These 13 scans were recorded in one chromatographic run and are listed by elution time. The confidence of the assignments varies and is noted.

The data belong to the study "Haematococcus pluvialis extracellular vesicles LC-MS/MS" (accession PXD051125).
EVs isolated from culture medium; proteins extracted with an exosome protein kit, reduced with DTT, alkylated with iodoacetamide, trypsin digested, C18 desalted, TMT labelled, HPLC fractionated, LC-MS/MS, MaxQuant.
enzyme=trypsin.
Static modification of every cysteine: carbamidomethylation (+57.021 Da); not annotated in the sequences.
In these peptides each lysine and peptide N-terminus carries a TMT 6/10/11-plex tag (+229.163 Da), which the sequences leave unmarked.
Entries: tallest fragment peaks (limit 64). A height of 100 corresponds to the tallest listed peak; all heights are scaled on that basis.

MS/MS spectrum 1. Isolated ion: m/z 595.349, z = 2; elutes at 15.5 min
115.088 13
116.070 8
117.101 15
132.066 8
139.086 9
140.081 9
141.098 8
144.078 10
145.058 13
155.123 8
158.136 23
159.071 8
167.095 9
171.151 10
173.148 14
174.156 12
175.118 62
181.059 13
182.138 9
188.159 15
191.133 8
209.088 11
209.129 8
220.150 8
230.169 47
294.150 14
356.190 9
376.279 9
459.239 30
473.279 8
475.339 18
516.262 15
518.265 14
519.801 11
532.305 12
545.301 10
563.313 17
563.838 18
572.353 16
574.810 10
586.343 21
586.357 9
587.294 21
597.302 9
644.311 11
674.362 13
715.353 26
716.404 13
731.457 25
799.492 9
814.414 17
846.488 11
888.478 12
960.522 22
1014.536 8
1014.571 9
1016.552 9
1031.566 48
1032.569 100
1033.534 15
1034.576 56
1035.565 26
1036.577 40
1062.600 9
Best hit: AATVVQSGAR with an M+1 precursor
Match confidence: 0.75
Explained peaks:
y1	175.118
cleaved tag	230.169
y5	518.265
b4	572.353
parent-NH3^2	586.343
y7	716.404
b6	799.492
y9	888.478
b9	1014.571

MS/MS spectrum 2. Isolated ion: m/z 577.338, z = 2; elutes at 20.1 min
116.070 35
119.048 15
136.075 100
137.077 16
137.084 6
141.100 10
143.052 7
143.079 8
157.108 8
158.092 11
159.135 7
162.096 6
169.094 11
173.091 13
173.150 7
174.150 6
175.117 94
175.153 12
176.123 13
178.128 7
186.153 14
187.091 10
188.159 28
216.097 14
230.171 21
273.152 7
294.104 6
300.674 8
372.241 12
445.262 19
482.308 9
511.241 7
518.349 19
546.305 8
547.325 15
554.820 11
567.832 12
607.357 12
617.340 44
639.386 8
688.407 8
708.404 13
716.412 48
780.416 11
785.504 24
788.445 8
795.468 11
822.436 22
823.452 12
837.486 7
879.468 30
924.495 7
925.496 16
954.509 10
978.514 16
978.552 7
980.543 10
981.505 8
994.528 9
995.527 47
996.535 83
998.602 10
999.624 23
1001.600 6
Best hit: TNTAVYVR with an M+1 precursor
Match confidence: 0.90
Modified residues: only the fixed ones | Elemental formula: C48[13C]4H86N13[15N]O15
Explained peaks:
immonium Y	136.075
immonium Y 13C	137.077
y1-H2O	157.108
y1-NH3	158.092
y1	175.117
cleaved tag	230.171
b2	445.262
b3	546.305
parent-H2O^2	567.832
y5	607.357
b4	617.340
y6	708.404
b5	716.412
y7	822.436
b6	879.468
b7	978.552

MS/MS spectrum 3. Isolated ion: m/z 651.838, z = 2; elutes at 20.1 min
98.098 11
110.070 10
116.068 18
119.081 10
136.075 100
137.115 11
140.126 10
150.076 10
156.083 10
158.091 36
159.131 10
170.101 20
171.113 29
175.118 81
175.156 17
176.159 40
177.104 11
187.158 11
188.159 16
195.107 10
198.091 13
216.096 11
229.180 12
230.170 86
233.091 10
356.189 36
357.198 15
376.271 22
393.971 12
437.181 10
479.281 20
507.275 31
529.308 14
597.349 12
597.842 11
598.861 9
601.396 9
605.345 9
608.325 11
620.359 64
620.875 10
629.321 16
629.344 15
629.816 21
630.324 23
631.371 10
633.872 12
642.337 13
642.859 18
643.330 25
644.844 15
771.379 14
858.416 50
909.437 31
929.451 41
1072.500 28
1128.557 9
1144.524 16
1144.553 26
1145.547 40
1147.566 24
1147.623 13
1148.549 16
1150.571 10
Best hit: YNTYSAPTR with an M+1 precursor
Match confidence: 0.99
Modified residues: only the fixed ones | Elemental formula: C55[13C]4H89N14[15N]O18
Explained peaks:
immonium Y	136.075
y1-NH3	158.091
y1	175.118
cleaved tag	230.170
y3-NH3	356.189
a2	479.281
b2	507.275
b3	608.325
b4	771.379
b5	858.416
y8	909.437
b6	929.451

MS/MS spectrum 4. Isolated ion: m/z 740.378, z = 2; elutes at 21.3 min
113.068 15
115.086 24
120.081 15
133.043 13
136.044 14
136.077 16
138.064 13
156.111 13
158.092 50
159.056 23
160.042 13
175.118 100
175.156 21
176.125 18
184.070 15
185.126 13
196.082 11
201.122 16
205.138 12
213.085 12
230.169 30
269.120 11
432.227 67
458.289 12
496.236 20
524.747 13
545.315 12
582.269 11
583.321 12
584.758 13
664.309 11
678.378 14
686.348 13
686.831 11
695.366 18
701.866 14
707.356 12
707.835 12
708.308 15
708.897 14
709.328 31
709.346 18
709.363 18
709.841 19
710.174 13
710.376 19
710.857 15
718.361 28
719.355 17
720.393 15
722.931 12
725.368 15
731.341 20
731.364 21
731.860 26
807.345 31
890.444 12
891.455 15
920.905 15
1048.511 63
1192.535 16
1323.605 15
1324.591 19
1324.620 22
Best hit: SDGTGCIAGGSIR
Match confidence: 0.99
Modified residues: only the fixed ones | Elemental formula: C56[13C]4H103N18[15N]O22S
Explained peaks:
immonium C(cam)	133.043
y1-NH3	158.092
y1	175.118
cleaved tag	230.169
b2	432.227
y12^2	582.269
parent-H2O^2	731.364
parent-NH3^2	731.860
b6	807.345
y9	890.444
y11	1048.511
b11	1192.535

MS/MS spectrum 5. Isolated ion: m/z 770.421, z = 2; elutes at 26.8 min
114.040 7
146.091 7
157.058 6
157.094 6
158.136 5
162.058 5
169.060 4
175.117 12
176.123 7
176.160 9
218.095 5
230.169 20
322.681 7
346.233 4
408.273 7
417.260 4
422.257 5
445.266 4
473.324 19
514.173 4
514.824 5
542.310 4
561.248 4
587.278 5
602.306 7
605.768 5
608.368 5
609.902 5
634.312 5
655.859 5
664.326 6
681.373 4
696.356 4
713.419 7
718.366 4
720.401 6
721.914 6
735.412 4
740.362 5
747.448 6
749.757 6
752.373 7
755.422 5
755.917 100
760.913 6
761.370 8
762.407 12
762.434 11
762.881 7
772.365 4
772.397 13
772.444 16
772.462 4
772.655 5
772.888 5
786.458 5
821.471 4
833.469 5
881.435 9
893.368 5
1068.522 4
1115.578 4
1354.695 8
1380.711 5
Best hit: NTCLYGGAPK with an M+1 precursor
Match confidence: 0.45
Explained peaks:
cleaved tag	230.169
a2	417.260
b2	445.266
y2	473.324
b3-H2O	587.278
b4	718.366
parent-H2O^2	760.913
y6	821.471
b5	881.435

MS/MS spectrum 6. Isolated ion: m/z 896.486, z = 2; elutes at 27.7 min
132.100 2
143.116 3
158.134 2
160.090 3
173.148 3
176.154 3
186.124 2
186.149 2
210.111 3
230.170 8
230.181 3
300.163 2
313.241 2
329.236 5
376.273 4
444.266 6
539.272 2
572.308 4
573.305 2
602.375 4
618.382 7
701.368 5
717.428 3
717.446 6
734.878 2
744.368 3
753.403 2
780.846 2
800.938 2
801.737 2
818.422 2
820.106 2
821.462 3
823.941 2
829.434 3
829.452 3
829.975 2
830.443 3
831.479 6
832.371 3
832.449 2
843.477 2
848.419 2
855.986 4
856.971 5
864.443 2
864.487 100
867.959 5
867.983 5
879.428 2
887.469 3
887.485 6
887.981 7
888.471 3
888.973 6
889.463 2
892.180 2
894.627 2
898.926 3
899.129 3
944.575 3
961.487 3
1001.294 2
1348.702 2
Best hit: VDEQM(+15.99)LNVQNK
Match confidence: 0.99
Modified residues: oxidation on M5 | Elemental formula: C70[13C]8H132N18[15N]2O25S
Explained peaks:
cleaved tag	230.170
b1	329.236
y1	376.273
b2	444.266
b3	573.305
y3	618.382
b4	701.368
y4	717.446
y5	831.479
b5	848.419
parent-CH4SO^2	864.487
parent-H2O^2	887.485
parent-NH3^2	887.981
y6	944.575
b6	961.487
y9	1348.702

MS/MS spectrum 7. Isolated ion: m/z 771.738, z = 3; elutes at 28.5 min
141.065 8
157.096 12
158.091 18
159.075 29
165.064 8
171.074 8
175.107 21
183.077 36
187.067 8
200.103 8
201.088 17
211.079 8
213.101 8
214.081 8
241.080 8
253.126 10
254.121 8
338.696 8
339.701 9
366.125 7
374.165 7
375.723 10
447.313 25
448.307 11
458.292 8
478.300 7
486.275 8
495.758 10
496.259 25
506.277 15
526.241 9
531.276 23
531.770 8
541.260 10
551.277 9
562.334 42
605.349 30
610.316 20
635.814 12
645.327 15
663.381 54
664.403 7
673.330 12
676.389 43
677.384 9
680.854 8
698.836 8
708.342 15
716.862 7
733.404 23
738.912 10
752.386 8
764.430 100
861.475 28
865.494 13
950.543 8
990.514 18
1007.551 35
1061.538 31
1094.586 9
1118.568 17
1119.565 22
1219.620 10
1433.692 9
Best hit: M(+31.99)LVAGQEAGTSGSVTTDAK
Match confidence: 0.90
Modified residues: dioxidation on M1 | Elemental formula: C90[13C]8H167N23[15N]2O36S
Explained peaks:
internal GT-H2O	141.065
internal GT	159.075
internal EA-H2O	183.077
internal EA	201.088
y2	447.313
b2	506.277
y3	562.334
b3	605.349
y4	663.381
b4	676.389
b5	733.404
y5	764.430
b6	861.475
y7	950.543
b7	990.514
y8	1007.551
b8	1061.538
y9	1094.586
b9	1118.568
b9 13C	1119.565
b10	1219.620
b13-NH3	1433.692

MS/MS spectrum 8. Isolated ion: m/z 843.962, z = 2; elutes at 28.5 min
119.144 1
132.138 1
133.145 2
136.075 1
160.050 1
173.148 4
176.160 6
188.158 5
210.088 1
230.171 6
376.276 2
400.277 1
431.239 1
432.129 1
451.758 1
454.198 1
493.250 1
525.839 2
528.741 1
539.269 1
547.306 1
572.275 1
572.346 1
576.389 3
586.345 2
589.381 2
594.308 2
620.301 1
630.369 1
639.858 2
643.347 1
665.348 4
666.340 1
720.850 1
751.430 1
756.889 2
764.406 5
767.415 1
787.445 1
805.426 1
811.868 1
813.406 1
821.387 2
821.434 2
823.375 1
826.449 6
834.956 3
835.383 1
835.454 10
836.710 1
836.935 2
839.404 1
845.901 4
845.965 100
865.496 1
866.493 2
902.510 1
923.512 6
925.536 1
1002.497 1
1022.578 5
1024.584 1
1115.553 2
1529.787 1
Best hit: SNYAVGYNNVK
Match confidence: 0.99
Modified residues: only the fixed ones | Elemental formula: C70[13C]8H121N17[15N]2O22
Explained peaks:
immonium Y	136.075
cleaved tag	230.171
y1	376.276
b2	431.239
y8^2	547.306
y3	589.381
b3	594.308
b4	665.348
b5	764.406
b6	821.434
parent-H2O^2	834.956
parent-NH3^2	835.454
y5	866.493
y6	923.512
y7	1022.578

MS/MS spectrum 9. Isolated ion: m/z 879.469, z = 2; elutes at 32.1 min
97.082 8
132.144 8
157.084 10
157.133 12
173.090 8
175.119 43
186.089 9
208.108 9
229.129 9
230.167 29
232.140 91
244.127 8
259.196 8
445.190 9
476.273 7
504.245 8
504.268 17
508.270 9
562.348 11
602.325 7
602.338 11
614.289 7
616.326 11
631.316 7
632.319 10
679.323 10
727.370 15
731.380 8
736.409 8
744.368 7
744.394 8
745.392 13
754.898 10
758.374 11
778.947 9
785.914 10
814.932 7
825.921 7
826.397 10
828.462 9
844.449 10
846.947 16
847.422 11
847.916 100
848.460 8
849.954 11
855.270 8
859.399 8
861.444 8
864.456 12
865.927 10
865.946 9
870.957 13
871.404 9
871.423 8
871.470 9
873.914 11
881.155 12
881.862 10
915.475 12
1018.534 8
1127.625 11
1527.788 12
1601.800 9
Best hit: GSEVQGQVLGLGGDGR
Match confidence: 0.80
Explained peaks:
y1	175.119
y2	232.140
a1	259.196
b4	602.338
y7-NH3	614.289
y7	631.316
y8-NH3	727.370
y8	744.394
parent-NH3^2	870.957
b7	915.475
b9	1127.625

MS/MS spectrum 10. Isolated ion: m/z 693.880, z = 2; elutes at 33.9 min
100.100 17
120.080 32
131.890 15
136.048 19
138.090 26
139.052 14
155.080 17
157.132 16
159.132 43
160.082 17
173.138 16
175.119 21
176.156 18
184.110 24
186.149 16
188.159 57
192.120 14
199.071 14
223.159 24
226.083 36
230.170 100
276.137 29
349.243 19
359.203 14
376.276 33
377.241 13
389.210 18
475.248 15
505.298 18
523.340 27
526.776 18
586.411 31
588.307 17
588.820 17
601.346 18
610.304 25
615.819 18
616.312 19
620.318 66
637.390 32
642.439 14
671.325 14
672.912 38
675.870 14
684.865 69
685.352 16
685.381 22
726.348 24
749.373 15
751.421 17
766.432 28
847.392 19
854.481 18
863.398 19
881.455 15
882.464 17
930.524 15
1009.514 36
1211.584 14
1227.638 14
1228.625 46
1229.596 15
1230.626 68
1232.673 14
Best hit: FQDENFK with an M+1 precursor
Match confidence: 0.99
Modified residues: only the fixed ones | Elemental formula: C58[13C]8H98N12[15N]2O18
Explained peaks:
immonium F	120.080
cleaved tag	230.170
a1	349.243
y1	376.276
b1	377.241
b2	505.298
y2	523.340
b3	620.318
y3	637.390
parent-NH3^2	684.865
b4	749.373
y4	766.432
b5	863.398
y5	881.455
y5 13C	882.464
y6	1009.514

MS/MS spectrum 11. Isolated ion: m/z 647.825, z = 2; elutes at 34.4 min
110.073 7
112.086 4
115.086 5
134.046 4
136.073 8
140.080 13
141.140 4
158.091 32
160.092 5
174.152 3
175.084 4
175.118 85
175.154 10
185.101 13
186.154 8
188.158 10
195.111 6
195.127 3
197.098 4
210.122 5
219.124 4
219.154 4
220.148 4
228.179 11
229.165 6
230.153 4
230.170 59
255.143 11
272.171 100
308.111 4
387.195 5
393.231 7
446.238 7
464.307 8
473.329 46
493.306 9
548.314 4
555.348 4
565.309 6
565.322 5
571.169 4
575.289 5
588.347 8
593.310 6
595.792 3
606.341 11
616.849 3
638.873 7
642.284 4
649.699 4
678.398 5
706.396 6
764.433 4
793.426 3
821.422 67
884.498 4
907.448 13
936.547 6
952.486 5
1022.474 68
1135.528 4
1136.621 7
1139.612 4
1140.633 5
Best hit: YVNWDDPR with an M+1 precursor
Match confidence: 0.95
Modified residues: only the fixed ones | Elemental formula: C56[13C]4H85N14[15N]O17
Explained peaks:
immonium R-NH3	112.086
immonium Y	136.073
y1-NH3	158.091
y1	175.118
cleaved tag	230.170
y2-NH3	255.143
y2	272.171
y3	387.195
b1	393.231
a2	464.307
b3	606.341
b5	907.448
b6	1022.474

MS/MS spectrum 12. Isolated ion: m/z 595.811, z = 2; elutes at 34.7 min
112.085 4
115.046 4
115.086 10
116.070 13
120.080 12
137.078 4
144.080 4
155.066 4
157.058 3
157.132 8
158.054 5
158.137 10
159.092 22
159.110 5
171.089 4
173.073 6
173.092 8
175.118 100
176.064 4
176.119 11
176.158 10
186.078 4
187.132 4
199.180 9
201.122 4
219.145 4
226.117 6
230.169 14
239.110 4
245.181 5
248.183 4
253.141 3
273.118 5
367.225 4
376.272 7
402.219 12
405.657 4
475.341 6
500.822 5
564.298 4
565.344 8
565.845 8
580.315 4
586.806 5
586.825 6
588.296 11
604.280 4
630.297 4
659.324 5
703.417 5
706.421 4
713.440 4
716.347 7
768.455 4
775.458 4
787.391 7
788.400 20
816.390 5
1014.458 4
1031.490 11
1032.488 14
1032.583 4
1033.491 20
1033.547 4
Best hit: GDWAGALDR with an M+1 precursor
Match confidence: 0.99
Modified residues: only the fixed ones | Elemental formula: C49[13C]4H81N14[15N]O16
Explained peaks:
immonium R-NH3	112.085
immonium W	159.092
y1	175.118
cleaved tag	230.169
y2-NH3	273.118
b2	402.219
parent-NH3^2	586.806
b3	588.296
b4	659.324
b5	716.347
b6	787.391
y7	788.400

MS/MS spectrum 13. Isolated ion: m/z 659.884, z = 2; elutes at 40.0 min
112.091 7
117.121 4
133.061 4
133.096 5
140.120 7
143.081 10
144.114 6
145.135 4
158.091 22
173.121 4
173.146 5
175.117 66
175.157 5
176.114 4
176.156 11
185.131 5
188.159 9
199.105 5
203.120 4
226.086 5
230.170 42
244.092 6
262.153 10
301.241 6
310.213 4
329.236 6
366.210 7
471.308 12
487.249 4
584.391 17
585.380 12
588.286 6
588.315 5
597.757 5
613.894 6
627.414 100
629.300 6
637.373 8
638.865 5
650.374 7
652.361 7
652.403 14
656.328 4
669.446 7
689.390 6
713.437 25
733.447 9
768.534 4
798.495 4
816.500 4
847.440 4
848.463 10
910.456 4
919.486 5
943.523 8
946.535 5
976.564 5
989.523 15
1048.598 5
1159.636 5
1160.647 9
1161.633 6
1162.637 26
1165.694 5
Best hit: VAALETELSR with an M+1 precursor
Match confidence: 0.99
Modified residues: only the fixed ones | Elemental formula: C54[13C]4H101N14[15N]O19
Explained peaks:
y1-NH3	158.091
y1	175.117
cleaved tag	230.170
y2	262.153
a1	301.241
b1	329.236
b3	471.308
y4-NH3	487.249
b4	584.391
y5-NH3	588.286
parent-H2O^2	650.374
b5	713.437
y7	847.440
b7	943.523
y9	989.523